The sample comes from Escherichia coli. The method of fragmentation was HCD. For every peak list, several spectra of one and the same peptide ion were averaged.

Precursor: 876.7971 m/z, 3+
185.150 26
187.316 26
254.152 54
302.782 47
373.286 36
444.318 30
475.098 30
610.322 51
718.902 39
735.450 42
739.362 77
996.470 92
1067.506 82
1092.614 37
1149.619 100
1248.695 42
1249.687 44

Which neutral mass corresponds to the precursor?
2627.369 Da, where the mass equals 3 times (m/z − 1.00728).

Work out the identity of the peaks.
1149.619 y10, 996.470 b8, 1067.506 b9, 739.362 b6, 254.152 b2, 610.322 b5, 1249.687 y11 M+1, 1248.695 y11, 735.450 y6, 1092.614 y9, 373.286 y3, 444.318 y4

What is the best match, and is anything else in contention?
(+57.02)-VPENLEEQAISLVGEDLYQALIK - high, 95%

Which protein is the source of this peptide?
UDP-galactopyranose mutase (glf, P37747), residues 127 to 149.

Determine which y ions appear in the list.
y3, y4, y6, y9, y10 and y11.